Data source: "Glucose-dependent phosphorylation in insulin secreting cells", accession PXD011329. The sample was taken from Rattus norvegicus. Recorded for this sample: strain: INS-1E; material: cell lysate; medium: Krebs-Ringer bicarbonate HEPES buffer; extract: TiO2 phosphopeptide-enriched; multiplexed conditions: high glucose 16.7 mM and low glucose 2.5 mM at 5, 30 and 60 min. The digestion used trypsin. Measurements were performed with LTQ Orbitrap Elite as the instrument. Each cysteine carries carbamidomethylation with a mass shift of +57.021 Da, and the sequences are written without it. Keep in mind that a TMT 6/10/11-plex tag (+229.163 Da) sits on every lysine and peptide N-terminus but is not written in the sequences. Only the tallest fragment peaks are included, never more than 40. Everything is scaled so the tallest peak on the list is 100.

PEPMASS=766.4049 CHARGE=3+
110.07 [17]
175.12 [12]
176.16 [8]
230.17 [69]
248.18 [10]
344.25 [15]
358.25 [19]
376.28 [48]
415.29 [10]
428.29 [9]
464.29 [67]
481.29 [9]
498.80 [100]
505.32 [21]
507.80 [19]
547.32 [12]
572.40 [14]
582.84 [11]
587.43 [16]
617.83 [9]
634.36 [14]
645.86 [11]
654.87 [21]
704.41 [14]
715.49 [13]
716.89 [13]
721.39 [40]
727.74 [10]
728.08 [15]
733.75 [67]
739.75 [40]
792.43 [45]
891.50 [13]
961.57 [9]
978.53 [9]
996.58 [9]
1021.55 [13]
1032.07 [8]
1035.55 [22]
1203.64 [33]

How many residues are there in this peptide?
15 residues long.

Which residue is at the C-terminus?
It is lysine (K).

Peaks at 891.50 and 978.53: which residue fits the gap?
A residue mass of 87.03, that of serine (S), matches the observed gap of 87.03.

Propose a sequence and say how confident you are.
KQPDS[+79.9663]PAGSVASEEK
How sure: confident

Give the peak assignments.
230.17 (intact tag), 358.25 (b2(2+)), 376.28 (y1), 464.29 (b4(2+)), 498.80 (b5-H3PO4(2+)), 505.32 (y2), 547.32 (b6-H3PO4(2+)), 582.84 (b7-H3PO4(2+)), 587.43 (b1), 634.36 (y3), 654.87 (b9-H3PO4(2+)), 704.41 (b10-H3PO4(2+)), 715.49 (b2), 721.39 (y4), 733.75 (parent-H3PO4(3+)), 792.43 (y5), 891.50 (y6), 978.53 (y7), 996.58 (b5-H3PO4), 1035.55 (y8), 1203.64 (y10)